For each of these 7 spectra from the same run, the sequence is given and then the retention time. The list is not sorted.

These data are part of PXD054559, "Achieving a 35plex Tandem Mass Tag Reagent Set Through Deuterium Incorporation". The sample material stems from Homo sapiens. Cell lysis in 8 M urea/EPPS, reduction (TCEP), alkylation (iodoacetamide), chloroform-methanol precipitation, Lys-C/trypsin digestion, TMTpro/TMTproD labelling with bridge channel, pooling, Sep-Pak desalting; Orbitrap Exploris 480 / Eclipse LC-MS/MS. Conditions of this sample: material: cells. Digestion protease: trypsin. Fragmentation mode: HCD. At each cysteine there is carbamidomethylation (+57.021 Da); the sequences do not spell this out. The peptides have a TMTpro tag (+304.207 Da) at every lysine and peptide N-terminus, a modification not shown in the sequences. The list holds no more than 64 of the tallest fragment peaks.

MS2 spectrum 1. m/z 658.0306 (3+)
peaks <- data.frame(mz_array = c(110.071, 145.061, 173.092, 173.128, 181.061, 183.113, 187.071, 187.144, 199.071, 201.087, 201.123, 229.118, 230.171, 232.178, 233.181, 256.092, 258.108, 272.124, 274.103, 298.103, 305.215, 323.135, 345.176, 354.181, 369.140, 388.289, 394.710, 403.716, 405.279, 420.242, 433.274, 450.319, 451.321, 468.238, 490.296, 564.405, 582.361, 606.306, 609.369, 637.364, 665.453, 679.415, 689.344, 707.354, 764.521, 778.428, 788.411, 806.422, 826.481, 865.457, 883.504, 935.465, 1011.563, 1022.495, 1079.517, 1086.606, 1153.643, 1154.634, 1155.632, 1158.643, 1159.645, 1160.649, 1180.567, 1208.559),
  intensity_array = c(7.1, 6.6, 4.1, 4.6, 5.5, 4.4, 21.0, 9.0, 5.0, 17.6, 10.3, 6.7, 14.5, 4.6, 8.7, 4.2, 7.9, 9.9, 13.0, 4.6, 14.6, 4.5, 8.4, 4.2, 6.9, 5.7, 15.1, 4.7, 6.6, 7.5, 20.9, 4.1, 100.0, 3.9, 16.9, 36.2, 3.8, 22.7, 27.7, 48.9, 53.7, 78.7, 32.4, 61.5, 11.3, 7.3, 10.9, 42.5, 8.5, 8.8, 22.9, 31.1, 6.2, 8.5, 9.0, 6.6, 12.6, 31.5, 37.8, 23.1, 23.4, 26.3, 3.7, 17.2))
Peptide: DGETVESGEVTIK - 99%
Ions assigned: y1+ 451.321, y2+ 564.405, y3+ 665.453, y4+ 764.521, b1+ 420.242, b3+ 606.306, b4+ 707.354, b5+ 806.422, b6+ 935.465, b7+ 1022.495, b8+ 1079.517, b9+ 1208.559, b4-H2O+ 689.344, b5-H2O+ 788.411, a5+ 778.428, a9+ 1180.567, internal-SG 145.061, internal-TV-CO 173.128, internal-TV-H2O 183.113, internal-GE 187.071, internal-TV 201.123, internal-VE 229.118, internal-ESG-H2O 256.092, internal-ESG 274.103, whole tag 305.215
Eluted at 36.8 min

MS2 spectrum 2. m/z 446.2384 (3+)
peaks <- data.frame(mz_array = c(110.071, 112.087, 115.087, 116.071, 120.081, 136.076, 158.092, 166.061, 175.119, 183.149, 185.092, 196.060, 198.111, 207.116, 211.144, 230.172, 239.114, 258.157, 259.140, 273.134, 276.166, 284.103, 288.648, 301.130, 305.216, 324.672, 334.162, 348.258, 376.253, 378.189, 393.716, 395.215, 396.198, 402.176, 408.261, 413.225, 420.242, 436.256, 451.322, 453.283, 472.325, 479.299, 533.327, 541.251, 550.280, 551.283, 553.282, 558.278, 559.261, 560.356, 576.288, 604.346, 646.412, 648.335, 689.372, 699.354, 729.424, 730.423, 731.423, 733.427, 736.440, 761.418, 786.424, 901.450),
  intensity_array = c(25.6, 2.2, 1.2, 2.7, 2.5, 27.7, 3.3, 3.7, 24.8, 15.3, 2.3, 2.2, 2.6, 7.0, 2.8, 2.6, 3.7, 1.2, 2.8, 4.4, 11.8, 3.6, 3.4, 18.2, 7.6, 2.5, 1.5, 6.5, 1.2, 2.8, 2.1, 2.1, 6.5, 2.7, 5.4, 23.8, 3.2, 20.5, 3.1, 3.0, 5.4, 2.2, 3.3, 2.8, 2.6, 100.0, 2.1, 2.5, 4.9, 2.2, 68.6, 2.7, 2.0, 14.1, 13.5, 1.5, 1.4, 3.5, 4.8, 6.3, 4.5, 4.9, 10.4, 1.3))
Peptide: MDPIYHTR - 99%
Ions assigned: y1+ 175.119, y2+ 276.166, y3+ 413.225, y3++ 207.116, y4+ 576.288, y4++ 288.648, y5+ 689.372, y6+ 786.424, y6++ 393.716, y7+ 901.450, b1+ 436.256, b2+ 551.283, b3+ 648.335, b4+ 761.418, y1-NH3+ 158.092, y2-H2O+ 258.157, y2-NH3+ 259.140, y3-H2O+ 395.215, y3-NH3+ 396.198, y3-H2O++ 198.111, y4-H2O+ 558.278, y4-NH3+ 559.261, a1+ 408.261, a4+ 733.427, internal-PI-CO 183.149, internal-PI 211.144, internal-HT 239.114, internal-YH-CO 273.134, internal-YH 301.130, internal-YHT 402.176, immonium H 110.071, immonium R-NH3 112.087, immonium Y 136.076, whole tag 305.216
Eluted at 18.4 min

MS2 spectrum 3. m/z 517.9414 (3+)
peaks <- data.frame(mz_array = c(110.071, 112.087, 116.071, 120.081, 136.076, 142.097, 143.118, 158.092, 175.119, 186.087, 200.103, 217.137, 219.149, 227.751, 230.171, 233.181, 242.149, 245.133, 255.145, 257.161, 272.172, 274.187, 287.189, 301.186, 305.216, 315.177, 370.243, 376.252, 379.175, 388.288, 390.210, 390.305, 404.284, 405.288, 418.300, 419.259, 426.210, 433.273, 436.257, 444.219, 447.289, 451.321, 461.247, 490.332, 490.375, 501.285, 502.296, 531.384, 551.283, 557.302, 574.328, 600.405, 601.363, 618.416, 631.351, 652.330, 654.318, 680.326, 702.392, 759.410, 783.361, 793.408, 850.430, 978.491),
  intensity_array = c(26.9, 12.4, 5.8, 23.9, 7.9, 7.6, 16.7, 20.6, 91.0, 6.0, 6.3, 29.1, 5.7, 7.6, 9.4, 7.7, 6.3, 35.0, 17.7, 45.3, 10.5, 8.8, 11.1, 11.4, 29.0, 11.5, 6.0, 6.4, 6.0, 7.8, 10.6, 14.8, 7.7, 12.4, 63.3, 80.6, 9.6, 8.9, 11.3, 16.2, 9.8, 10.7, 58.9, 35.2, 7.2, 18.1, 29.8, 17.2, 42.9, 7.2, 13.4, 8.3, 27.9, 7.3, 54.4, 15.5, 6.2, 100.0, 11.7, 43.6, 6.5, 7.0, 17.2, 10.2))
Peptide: MDELGAGIAQSR - 99%
Ions assigned: y1+ 175.119, y3+ 390.210, y4+ 461.247, y5+ 574.328, y6+ 631.351, y7+ 702.392, y8+ 759.410, b1+ 436.257, b2+ 551.283, b3+ 680.326, b4+ 793.408, b5+ 850.430, b7+ 978.491, y1-NH3+ 158.092, y4-NH3+ 444.219, y5-NH3+ 557.302, a3+ 652.330, internal-GAG 186.087, internal-AQ 200.103, internal-LGA 242.149, immonium R-NH3 112.087, whole tag 305.216
Eluted at 40.8 min

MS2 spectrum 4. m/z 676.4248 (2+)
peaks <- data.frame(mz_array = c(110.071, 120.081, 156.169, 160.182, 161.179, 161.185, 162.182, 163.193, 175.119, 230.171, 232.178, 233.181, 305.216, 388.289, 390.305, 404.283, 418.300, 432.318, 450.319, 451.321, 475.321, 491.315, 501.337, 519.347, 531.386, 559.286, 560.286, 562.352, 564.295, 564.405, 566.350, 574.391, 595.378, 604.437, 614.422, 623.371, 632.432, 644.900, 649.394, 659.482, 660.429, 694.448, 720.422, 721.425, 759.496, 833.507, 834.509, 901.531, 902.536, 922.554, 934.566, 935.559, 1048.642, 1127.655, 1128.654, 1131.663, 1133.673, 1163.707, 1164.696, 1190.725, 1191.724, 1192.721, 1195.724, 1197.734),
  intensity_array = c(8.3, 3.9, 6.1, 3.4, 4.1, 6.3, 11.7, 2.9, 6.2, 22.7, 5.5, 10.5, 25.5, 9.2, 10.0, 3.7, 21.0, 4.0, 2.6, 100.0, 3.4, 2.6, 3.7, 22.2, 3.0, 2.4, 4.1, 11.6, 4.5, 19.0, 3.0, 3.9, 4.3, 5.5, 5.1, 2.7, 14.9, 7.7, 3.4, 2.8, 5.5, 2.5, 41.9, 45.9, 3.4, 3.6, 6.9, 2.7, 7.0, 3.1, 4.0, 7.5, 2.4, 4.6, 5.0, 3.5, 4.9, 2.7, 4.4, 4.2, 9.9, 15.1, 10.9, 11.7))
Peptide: LTLPGDK - 99%
Ions assigned: y1+ 451.321, y2+ 566.350, y3+ 623.371, y4+ 720.422, y5+ 833.507, b1+ 418.300, b2+ 519.347, b3+ 632.432, b6+ 901.531, b2-H2O+ 501.337, b3-H2O+ 614.422, a1+ 390.305, a3+ 604.437, whole tag 305.216
Eluted at 48.5 min

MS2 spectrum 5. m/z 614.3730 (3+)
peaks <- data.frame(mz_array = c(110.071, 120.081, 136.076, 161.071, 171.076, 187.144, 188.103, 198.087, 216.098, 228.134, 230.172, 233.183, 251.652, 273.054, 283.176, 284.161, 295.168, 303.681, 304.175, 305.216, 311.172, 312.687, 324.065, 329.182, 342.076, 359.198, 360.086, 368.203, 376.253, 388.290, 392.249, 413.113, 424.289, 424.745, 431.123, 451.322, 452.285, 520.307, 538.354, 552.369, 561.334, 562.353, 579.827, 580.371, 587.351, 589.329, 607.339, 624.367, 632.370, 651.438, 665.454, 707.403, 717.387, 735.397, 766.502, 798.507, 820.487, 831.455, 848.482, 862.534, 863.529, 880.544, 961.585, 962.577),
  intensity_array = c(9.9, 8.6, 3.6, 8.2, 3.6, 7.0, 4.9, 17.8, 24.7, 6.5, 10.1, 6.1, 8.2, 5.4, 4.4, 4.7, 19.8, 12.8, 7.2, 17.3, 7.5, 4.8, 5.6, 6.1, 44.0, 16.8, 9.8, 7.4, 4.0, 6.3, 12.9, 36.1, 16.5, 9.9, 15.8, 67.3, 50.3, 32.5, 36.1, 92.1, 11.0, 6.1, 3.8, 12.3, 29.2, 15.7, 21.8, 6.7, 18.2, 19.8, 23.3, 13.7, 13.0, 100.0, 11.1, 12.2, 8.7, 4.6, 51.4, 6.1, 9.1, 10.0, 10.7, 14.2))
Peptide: SQSQLLNTLTK - 99%
Ions assigned: y1+ 451.322, y2+ 552.369, y3+ 665.454, y4+ 766.502, y5+ 880.544, b1+ 392.249, b2+ 520.307, b3+ 607.339, b4+ 735.397, b5+ 848.482, y5-H2O+ 862.534, b3-H2O+ 589.329, b4-H2O+ 717.387, b5-NH3+ 831.455, a4+ 707.403, a5+ 820.487, internal-QS-CO 188.103, internal-QS-H2O 198.087, internal-QS 216.098, internal-LN 228.134, internal-SQL-H2O 311.172, internal-SQL 329.182, whole tag 305.216
Eluted at 57.0 min

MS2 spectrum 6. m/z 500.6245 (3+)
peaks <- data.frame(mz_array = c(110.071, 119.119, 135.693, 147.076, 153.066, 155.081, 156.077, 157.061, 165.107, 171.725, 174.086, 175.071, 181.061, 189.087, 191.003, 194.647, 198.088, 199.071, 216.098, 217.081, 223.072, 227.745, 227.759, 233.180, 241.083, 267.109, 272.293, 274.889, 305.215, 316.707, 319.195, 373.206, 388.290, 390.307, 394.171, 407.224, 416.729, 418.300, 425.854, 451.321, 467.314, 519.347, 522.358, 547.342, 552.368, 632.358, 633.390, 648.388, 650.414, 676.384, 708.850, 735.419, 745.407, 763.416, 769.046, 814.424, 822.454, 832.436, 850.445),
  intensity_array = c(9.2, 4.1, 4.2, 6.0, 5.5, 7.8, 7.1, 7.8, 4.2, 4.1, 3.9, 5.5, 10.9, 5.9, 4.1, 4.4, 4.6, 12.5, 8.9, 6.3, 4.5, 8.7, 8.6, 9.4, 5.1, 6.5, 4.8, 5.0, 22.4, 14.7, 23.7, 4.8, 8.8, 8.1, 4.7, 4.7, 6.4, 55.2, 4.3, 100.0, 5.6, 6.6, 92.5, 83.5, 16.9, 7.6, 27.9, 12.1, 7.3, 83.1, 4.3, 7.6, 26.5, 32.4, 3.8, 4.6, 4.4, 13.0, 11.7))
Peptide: LEESSQAK - 99%
Ions assigned: y1+ 451.321, y2+ 522.358, y3+ 650.414, b1+ 418.300, b2+ 547.342, b3+ 676.384, b4+ 763.416, b5+ 850.445, y3-NH3+ 633.390, b4-H2O+ 745.407, b5-H2O+ 832.436, a1+ 390.307, a2+ 519.347, a3+ 648.388, a4+ 735.419, a5+ 822.454, internal-SS-CO 147.076, internal-SS-H2O 157.061, internal-SS 175.071, internal-ES-CO 189.087, internal-SQ-H2O 198.088, internal-ES-H2O 199.071, internal-SQ 216.098, internal-ES 217.081, whole tag 305.215
Eluted at 17.8 min

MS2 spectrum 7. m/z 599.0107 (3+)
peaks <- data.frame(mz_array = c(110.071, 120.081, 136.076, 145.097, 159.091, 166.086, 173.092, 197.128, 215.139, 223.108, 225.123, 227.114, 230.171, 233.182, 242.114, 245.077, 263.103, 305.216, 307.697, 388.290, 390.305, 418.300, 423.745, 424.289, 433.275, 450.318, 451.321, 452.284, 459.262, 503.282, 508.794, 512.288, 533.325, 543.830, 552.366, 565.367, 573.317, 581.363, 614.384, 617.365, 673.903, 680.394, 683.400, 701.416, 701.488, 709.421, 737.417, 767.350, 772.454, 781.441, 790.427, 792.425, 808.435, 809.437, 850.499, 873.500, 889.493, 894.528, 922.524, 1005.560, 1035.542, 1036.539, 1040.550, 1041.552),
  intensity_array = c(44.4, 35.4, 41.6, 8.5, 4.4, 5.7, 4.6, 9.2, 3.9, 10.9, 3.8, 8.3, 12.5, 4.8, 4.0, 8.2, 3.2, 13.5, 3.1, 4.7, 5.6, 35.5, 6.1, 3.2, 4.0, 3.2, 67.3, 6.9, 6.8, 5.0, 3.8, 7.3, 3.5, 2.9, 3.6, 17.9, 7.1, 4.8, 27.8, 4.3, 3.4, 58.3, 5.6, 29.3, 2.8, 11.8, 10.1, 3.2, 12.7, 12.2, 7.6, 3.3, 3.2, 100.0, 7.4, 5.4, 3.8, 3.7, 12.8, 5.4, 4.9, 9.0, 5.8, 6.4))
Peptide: LFDELTASYK - 99%
Ions assigned: y1+ 451.321, y2+ 614.384, y2++ 307.697, y3+ 701.416, y4+ 772.454, y5+ 873.500, b1+ 418.300, b2+ 565.367, b3+ 680.394, b4+ 809.437, b5+ 922.524, y3-H2O+ 683.400, b6-H2O+ 1005.560, a1+ 390.305, a4+ 781.441, a5+ 894.528, internal-TA-CO 145.097, internal-TA 173.092, internal-LT-H2O 197.128, internal-LT 215.139, internal-DE 245.077, internal-FD 263.103, immonium F 120.081, immonium Y 136.076, whole tag 305.216
Eluted at 83.2 min